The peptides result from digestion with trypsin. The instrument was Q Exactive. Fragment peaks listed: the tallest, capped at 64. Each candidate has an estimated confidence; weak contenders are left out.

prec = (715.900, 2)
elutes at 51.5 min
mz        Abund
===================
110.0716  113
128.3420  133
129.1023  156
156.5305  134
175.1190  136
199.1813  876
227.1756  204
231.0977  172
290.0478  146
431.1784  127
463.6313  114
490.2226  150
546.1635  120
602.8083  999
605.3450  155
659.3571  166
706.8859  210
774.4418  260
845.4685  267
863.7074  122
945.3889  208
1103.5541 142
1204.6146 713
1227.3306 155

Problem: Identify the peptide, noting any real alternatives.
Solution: IITEEAGLSKVDR
Match confidence: very strong, 99%
Could also be: nothing close

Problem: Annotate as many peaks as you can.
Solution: 602.8083 -> y11 2+ | 199.1813 -> a2 | 1204.6146 -> y11 | 845.4685 -> y8 | 774.4418 -> y7 | 706.8859 -> prec-H2O 2+ | 227.1756 -> b2 | 231.0977 -> int. TE | 659.3571 -> y12 2+ | 1103.5541 -> y10 | 175.1190 -> y1 | 431.1784 -> int. TEEA

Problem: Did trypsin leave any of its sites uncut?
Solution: n = 1; after K10.